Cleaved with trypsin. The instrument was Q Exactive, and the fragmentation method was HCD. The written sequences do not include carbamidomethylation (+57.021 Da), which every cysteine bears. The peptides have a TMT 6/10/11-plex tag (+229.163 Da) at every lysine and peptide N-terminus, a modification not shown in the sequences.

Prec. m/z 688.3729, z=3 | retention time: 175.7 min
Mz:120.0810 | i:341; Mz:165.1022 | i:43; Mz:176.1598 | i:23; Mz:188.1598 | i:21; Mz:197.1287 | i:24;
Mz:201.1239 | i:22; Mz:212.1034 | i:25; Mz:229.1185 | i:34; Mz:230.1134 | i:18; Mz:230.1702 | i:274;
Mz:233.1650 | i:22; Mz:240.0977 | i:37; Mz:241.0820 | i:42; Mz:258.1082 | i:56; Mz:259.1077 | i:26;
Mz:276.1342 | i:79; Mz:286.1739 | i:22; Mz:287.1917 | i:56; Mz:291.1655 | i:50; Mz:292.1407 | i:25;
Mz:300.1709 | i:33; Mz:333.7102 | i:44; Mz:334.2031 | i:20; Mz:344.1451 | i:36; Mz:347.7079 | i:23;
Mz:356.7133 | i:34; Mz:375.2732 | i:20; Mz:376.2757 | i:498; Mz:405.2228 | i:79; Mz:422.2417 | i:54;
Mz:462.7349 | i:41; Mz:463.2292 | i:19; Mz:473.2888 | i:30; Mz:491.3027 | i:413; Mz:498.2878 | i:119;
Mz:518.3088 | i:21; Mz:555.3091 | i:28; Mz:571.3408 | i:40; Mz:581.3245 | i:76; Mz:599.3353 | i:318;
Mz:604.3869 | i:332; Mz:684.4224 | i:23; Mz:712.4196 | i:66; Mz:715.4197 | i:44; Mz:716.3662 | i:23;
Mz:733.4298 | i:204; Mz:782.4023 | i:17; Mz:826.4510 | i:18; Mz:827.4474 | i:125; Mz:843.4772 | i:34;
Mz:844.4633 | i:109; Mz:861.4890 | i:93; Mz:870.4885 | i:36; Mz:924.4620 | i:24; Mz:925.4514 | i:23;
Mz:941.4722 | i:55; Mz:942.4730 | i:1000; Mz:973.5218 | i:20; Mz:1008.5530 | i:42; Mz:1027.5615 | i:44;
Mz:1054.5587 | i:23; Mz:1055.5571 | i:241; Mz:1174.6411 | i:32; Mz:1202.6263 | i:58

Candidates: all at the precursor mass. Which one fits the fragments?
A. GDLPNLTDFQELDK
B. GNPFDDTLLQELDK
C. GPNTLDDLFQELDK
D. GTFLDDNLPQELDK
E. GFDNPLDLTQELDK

GPNTLDDLFQELDK, choice C.

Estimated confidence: secure
Fragment matches: {"y1": 376.2757, "y2": 491.3027, "y3": 604.3869, "y4": 733.4298, "y5": 861.4890, "y6": 1008.5530, "b1": 287.1917, "b3": 498.2878, "b4": 599.3353, "b5": 712.4196, "b6": 827.4474, "b7": 942.4730, "b8": 1055.5571, "b9": 1202.6263, "y2-H2O": 473.2888, "y4-H2O": 715.4197, "y5-H2O": 843.4772, "y5-NH3": 844.4633, "y5-H2O 2+": 422.2417, "b4-H2O": 581.3245, "b7-H2O": 924.4620, "b7-NH3": 925.4514, "a4": 571.3408, "a5": 684.4224, "a8": 1027.5615, "int. LD-CO": 201.1239, "int. PN": 212.1034, "int. LD": 229.1185, "int. QE-CO": 230.1134, "int. QE-H2O": 240.0977, "int. QE": 258.1082, "int. FQ": 276.1342, "int. LDD": 344.1451, "immonium F": 120.0810, "whole tag": 230.1702}